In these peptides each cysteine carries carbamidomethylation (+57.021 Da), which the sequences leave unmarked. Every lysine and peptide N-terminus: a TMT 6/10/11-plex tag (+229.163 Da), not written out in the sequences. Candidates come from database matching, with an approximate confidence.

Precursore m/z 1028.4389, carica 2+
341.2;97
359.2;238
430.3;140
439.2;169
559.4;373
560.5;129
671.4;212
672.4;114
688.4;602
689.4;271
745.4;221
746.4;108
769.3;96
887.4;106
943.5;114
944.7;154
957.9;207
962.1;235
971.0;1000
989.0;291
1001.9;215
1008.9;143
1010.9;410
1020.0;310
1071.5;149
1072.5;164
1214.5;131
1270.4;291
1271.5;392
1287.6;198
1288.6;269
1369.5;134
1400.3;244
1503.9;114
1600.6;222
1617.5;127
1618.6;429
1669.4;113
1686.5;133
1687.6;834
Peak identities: y3 +S(+79.97)PR at 439.2 | y6 +SQD at 769.3 | y11 at 1214.5 | b1 +E at 359.2 | b2 +A at 430.3 | b3 +E at 559.4 | b4 +E at 688.4 | b5 +G at 745.4 | b7 +PT at 943.5 | b9 +GA at 1071.5 | b11 +SE at 1287.6 | y3-H3PO4 at 341.2 | y6-H3PO4 at 671.4 | y8-H3PO4 at 887.4 | b14-NH3 at 1600.6 | b3 M+1 at 560.5 | y6-H3PO4 M+1 at 672.4 | b4 M+1 at 689.4 | b5 M+1 at 746.4
Suggested sequence: EAEEGPTGASESQDS(+79.97)PR
Match probability: 98%
Modified residues: phosphorylation on S15
Precursor error: -0.0 ppm
Share of listed intensity explained: 37%
Bond coverage: 10 of 16
Source protein: SH3 and PX domain-containing protein 2A (SH3PXD2A, Q5TCZ1)
Organism: Homo sapiens
Measured neutral mass: 2054.863 Da
Residues the ladder does not order: G8-A9, S10-E11, S12-D14, S15-R17

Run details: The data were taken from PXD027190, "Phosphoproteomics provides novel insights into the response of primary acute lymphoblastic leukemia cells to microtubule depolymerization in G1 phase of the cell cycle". Taxon: Homo sapiens. Conditions of this sample: strain: ALL-5 primary acute lymphoblastic leukemia cells; material: cells (G1 phase, elutriated); health: acute lymphoblastic leukemia; medium: Iscove's Modified Dulbecco's Medium with supplements; extract: phosphopeptide enriched (TiO2 and Fe-NTA). Cleaved with trypsin. The instrument in this experiment was Orbitrap Fusion Lumos. MS2 resolution: low (0.5 m/z tolerance).